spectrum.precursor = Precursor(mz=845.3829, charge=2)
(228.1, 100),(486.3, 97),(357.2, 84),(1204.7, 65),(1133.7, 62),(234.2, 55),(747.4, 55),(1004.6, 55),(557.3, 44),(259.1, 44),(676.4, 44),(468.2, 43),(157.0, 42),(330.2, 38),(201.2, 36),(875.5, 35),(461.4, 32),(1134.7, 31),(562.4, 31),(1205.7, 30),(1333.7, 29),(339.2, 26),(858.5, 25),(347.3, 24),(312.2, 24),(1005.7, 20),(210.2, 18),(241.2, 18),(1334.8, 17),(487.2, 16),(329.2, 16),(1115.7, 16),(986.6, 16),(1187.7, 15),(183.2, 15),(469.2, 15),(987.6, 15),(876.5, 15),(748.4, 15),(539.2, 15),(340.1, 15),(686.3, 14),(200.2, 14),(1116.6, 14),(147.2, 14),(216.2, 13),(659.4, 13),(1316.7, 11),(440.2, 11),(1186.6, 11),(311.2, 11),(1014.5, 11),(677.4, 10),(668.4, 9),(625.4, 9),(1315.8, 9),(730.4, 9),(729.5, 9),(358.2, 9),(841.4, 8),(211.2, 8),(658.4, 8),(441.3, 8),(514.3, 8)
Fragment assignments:
y1	147.2
y2	234.2
y3	347.3
y4	461.4
y5	562.4
y6	676.4
y7	747.4
y8	875.5
y9	1004.6
y10	1133.7
y11	1204.7
y12	1333.7
b1	157.0
b2	228.1
b3	357.2
b4	486.3
b5	557.3
b6	686.3
b9	1014.5
y2-H2O	216.2
y6-NH3	659.4
y7-H2O	729.5
y7-NH3	730.4
y8-NH3	858.5
y9-H2O	986.6
y11-H2O	1186.6
b2-H2O	210.2
b3-H2O	339.2
b4-H2O	468.2
b5-H2O	539.2
b6-H2O	668.4
a2	200.2
a3	329.2
b3 13C	358.2
b4 13C	487.2
y6 13C	677.4
y7 13C	748.4
y8 13C	876.5
y9 13C	1005.7
y10 13C	1134.7
y11 13C	1205.7
y12 13C	1334.8
Putative IDs:
* (fo)-QAEEAEEQANTNLSK (90%)
Modifications: formylation on the N-terminus; Chemical formula: C67H108N20O31; Precursor error: +1.4 ppm; Explained intensity: 78%; Residues whose order the peaks leave open: none

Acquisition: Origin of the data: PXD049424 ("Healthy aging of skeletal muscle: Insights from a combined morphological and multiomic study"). Sample organism: Homo sapiens. Sample conditions: material: skeletal muscle biopsy; clinical group: healthy (no neuromuscular disorder); extract: whole tissue protein lysate, tryptic digest. The digest was prepared with trypsin. Spectra were recorded on Orbitrap Fusion Lumos using HCD fragmentation. Fragment tolerance: 0.5 m/z.